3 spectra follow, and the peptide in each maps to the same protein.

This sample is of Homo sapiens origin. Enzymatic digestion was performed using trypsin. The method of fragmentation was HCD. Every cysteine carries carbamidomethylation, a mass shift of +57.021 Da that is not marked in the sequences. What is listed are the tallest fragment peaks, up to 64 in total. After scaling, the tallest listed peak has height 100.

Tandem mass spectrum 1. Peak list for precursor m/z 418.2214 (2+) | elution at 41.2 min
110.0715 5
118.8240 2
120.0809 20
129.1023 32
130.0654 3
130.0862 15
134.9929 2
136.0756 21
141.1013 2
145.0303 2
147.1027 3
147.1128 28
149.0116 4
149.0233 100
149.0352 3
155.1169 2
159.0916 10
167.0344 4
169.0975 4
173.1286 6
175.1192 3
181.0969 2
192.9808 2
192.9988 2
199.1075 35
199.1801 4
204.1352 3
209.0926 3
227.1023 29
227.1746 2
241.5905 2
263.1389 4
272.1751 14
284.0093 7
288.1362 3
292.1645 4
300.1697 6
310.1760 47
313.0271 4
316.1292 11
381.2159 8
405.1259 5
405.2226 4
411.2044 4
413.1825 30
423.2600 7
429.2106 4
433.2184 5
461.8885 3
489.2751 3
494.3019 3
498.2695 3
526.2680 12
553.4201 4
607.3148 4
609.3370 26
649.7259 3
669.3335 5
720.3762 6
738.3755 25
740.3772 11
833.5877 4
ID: PEWIYK
Reliability: firm, 99%
Ions assigned: 147.11 [y1], 310.18 [y2], 423.26 [y3], 609.34 [y4], 738.38 [y5], 227.10 [b2], 413.18 [b3], 526.27 [b4], 129.10 [y1-18], 130.09 [y1-17], 292.16 [y2-18], 720.38 [y5-18], 209.09 [b2-18], 199.11 [a2], 498.27 [a4], 272.18 [int(WI-28)], 288.14 [int(EW-28)], 300.17 [int(WI)], 316.13 [int(EW)], 411.20 [int(EWI-18)], 429.21 [int(EWI)], 136.08 [imm(Y)], 159.09 [imm(W)]

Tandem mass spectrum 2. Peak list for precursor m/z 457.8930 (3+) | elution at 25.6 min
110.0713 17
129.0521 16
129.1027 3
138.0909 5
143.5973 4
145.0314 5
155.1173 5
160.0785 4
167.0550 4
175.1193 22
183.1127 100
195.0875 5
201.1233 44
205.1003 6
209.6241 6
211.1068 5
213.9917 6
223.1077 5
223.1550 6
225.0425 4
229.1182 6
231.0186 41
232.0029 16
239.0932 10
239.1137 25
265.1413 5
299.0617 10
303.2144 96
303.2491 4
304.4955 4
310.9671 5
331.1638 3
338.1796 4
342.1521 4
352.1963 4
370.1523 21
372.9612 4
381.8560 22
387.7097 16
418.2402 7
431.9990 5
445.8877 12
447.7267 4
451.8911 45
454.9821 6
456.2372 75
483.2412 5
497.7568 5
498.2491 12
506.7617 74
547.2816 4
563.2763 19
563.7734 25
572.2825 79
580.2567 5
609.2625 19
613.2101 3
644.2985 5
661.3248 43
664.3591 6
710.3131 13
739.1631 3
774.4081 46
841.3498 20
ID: EVMTHINEDKR
Reliability: firm, 99%
Ions assigned: 175.12 [y1], 303.21 [y2], 418.24 [y3], 209.62 [y3^2], 547.28 [y4], 661.32 [y5], 331.16 [y5^2], 774.41 [y6], 387.71 [y6^2], 456.24 [y7^2], 506.76 [y8^2], 338.18 [y8^3], 572.28 [y9^2], 381.86 [y9^3], 229.12 [b2], 143.60 [y2-17^2], 265.14 [y4-18^2], 644.30 [y5-17], 447.73 [y7-17^2], 497.76 [y8-18^2], 498.25 [y8-17^2], 563.28 [y9-18^2], 563.77 [y9-17^2], 211.11 [b2-18], 342.15 [b3-18], 580.26 [b5-18], 201.12 [a2], 451.89 [precursor-18^3], 239.11 [int(TH)], 352.20 [int(THI)], 370.15 [int(MTH)], 483.24 [int(MTHI)], 110.07 [imm(H)]

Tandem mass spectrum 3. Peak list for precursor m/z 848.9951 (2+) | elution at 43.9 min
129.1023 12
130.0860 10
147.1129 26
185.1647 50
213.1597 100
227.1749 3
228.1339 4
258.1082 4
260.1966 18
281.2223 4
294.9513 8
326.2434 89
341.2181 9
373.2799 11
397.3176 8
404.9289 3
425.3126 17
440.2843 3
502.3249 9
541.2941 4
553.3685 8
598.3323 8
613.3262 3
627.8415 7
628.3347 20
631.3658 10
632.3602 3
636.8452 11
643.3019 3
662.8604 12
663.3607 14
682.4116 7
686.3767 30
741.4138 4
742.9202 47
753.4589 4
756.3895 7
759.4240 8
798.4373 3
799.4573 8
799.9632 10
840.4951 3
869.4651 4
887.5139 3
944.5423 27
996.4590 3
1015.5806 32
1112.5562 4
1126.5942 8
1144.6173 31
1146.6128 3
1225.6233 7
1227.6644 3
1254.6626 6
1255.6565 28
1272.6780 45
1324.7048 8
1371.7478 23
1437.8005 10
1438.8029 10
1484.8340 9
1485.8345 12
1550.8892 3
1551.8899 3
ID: VILVQEAGKQEELIK
Reliability: firm, 99%
Ions assigned: 147.11 [y1], 260.20 [y2], 373.28 [y3], 502.32 [y4], 631.37 [y5], 759.42 [y6], 887.51 [y7], 944.54 [y8], 1015.58 [y9], 1144.62 [y10], 1272.68 [y11], 636.85 [y11^2], 1371.75 [y12], 686.38 [y12^2], 1484.83 [y13], 742.92 [y13^2], 799.46 [y14^2], 213.16 [b2], 326.24 [b3], 425.31 [b4], 553.37 [b5], 682.41 [b6], 753.46 [b7], 598.33 [b11^2], 1324.70 [b12], 662.86 [b12^2], 1437.80 [b13], 1550.89 [b14], 129.10 [y1-18], 130.09 [y1-17], 741.41 [y6-18], 1126.59 [y10-18], 1254.66 [y11-18], 1255.66 [y11-17], 627.84 [y11-18^2], 628.33 [y11-17^2], 185.16 [a2], 397.32 [a4], 840.50 [precursor-17^2], 227.17 [int(IL)], 228.13 [int(VQ)], 258.11 [int(QE)], 341.22 [int(LVQ)], 663.36 [b12^2 iso1], 799.96 [y14^2 iso1], 1438.80 [b13 iso1], 1485.83 [y13 iso1], 1551.89 [b14 iso1]

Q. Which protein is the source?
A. Protein ECT2 (ECT2, Q9H8V3).

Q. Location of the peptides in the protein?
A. VILVQEAGKQEELIK (53-67), PEWIYK (240-245), EVMTHINEDKR (633-643).

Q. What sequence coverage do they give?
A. 4% of the protein: 32 of 914 residues.